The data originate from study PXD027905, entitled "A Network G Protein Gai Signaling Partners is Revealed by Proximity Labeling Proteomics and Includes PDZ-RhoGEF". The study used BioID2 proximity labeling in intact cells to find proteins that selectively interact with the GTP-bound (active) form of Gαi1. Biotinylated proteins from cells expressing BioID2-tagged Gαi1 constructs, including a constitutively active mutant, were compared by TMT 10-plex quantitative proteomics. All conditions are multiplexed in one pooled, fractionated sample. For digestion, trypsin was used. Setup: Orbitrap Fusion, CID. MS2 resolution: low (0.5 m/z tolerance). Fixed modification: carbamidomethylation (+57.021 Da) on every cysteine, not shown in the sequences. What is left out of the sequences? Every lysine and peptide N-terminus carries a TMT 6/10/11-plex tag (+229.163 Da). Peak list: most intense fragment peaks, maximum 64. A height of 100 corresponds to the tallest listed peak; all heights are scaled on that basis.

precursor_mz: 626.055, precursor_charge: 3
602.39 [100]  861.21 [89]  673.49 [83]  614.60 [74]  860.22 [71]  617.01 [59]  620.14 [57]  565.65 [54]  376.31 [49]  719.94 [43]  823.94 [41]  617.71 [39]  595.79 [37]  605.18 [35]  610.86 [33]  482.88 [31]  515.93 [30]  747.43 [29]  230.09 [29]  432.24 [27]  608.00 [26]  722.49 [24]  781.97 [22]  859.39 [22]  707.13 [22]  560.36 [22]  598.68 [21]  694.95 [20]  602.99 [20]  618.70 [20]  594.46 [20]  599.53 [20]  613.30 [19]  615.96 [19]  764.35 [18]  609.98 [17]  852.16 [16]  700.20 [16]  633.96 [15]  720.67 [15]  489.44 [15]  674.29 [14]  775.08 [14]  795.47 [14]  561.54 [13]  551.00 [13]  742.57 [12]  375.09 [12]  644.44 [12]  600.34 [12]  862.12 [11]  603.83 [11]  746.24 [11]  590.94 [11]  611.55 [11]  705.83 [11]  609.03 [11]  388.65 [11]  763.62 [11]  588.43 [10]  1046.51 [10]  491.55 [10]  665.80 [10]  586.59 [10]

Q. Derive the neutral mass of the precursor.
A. (m/z − 1.00728) × 3 = 1875.143 Da.

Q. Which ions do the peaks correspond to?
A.
ion	m/z
y1 +K	376.31
y4 +PLS	673.49
y5^2+ +K	515.93
y6^2+ +V	565.65
y8^2+ +AE	665.80
y10^2+ +PY	795.47
b5	747.43
b7^2+ +VK	602.39
p-18^3+	620.14
y4 isotope	674.29

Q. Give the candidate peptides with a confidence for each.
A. GPYAEVKPLSK
ID confidence: 0.99
Next best: none found

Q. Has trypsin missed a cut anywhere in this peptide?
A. It has none.

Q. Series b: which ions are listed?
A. b5 and b7.